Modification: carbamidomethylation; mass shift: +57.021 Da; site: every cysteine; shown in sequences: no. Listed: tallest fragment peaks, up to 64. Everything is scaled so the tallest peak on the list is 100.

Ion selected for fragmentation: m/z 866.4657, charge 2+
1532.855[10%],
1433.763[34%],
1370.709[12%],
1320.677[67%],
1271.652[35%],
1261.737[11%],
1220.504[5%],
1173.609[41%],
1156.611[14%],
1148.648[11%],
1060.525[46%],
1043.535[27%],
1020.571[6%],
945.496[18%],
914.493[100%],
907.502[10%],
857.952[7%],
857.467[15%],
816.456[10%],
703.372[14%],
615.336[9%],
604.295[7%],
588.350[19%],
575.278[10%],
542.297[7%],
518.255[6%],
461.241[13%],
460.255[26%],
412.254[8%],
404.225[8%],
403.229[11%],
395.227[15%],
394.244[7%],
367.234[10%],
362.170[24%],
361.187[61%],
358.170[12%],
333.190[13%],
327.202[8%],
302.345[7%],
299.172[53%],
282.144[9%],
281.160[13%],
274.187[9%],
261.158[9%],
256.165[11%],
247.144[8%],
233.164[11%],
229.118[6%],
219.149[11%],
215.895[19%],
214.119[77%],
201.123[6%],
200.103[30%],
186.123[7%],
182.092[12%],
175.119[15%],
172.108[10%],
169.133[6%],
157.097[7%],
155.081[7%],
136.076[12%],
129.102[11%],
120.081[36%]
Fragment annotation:
1320.677 y12
299.172 b3
1060.525 y10
1173.609 y11
120.081 imm. F
1433.763 y13
200.103 b2
588.350 y6
945.496 y9
175.119 y1
395.227 b4-NH3
857.467 parent-H2O++
703.372 y7
333.190 y3
281.160 b3-H2O
182.092 b2-H2O
256.165 int ALA
233.164 int IF-CO
816.456 y8
172.108 a2
261.158 int IF
282.144 b3-NH3
412.254 b4
404.225 y4
394.244 b4-H2O
542.297 b5-NH3
857.952 parent-NH3++
201.123 int ID-CO
229.118 int ID
Possible sequences:
1. QAVIFIDEIDALASAR - 0.99
Calculated monoisotopic mass: 1730.9203 Da
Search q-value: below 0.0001
Measured neutral mass: 1730.917 Da
Stretches of unproven order: Q1-A2, A11-L12, S14-A15

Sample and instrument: Taxon: Giardia duodenalis assemblage B. Experimental condition: strain: WBC6; material: trophozoites; genotype: wild type (untransfected); medium: modified TYI-S-33. Proteins were subjected to digestion with trypsin. The peptide ions were fragmented by HCD; the mass spectrometer was Q Exactive HF.